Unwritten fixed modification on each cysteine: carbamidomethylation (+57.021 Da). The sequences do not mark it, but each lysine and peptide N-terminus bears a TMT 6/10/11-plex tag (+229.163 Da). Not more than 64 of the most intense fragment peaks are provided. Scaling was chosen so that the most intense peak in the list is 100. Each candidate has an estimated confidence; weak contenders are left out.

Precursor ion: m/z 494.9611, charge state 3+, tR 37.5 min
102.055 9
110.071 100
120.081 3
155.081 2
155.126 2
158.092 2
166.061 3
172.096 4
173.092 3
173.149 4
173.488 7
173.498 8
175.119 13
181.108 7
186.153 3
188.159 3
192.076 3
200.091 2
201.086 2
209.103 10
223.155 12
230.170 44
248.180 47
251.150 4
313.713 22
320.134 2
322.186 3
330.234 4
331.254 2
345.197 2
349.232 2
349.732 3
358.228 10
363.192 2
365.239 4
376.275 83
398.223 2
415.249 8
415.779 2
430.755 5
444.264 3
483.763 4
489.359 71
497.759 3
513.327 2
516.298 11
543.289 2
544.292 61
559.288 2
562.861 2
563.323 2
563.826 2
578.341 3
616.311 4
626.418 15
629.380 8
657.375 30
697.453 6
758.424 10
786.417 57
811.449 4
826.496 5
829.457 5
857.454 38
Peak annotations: 376.275 -> y1 +K, 489.359 -> y2 +I, 626.418 -> y3 +H, 313.713 -> y3++, 697.453 -> y4 +A, 349.232 -> y4++, 826.496 -> y5 +E, 563.323 -> y8++ +GEI, 358.228 -> b1 +Q, 415.249 -> b2 +G, 544.292 -> b3 +E, 657.375 -> b4 +I, 786.417 -> b5 +E, 857.454 -> b6 +A, 497.759 -> b7++ +H, 398.223 -> b2-NH3, 330.234 -> a1, 516.298 -> a3, 629.380 -> a4, 758.424 -> a5, 829.457 -> a6, 173.092 -> internal EA-CO, 181.108 -> internal AH-CO, 201.086 -> internal EA, 209.103 -> internal AH, 223.155 -> internal HI-CO, 251.150 -> internal HI, 322.186 -> internal AHI, 102.055 -> immonium E, 110.071 -> immonium H, 230.170 -> tag ion, 563.826 -> y8++ M+1
ID: QGEIEAHIK
Confidence in the match: very strong
Close rivals: n/a
Formula: C60[13C]8H113N15[15N]2O19
Precursor error: +0.5 ppm
Bonds covered: 8 of 8
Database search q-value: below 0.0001
Observed mass: 1481.861 Da

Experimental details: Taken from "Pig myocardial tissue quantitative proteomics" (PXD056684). Organism(s): Sus scrofa domesticus. Conditions of this sample: strain: Large White; material: myocardial tissue. The enzyme used for digestion was trypsin. MS2 spectra: HCD, acquired on Orbitrap Fusion.